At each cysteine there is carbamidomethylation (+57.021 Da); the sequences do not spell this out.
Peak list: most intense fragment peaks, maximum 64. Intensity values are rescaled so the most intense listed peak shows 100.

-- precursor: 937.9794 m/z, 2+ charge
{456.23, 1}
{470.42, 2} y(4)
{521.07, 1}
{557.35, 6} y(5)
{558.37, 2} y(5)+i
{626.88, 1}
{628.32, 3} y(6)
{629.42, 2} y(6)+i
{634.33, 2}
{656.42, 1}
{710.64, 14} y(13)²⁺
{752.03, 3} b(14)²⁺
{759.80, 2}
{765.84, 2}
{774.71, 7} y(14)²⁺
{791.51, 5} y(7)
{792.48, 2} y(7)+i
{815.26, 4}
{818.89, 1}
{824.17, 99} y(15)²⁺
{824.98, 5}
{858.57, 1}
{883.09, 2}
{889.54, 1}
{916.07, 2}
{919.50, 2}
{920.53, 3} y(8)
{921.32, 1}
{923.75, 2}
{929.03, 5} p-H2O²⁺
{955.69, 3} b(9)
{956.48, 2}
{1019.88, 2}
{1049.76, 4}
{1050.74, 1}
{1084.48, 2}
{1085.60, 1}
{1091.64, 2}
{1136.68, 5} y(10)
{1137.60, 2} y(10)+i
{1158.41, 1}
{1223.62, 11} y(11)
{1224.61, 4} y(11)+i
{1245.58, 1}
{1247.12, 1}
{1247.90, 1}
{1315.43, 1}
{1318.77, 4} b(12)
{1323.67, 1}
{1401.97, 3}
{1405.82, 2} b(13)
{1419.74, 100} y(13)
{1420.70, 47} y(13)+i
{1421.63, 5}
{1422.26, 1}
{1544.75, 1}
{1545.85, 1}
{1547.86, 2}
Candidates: {"IDVKPVSSEEYASPTPR": 0.99}
Molecular formula: C82H131N21O29 | Theoretical neutral mass: 1873.9422 Da | Error: +1.1 ppm | Share of listed intensity explained: 83% | Bonds covered: 11 of 16

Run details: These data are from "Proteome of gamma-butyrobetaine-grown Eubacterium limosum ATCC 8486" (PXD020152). Organism(s): Eubacterium limosum. Experimental condition: strain: ATCC 8486; genome: CP019962.1; material: cells; treatment: gamma-butyrobetaine as growth substrate; dose: 50 mM; medium: defined anaerobic low salt medium. Proteolysis was carried out with trypsin. The spectra were recorded on Orbitrap Fusion. Low-resolution MS/MS; allow 0.5 m/z on fragment masses.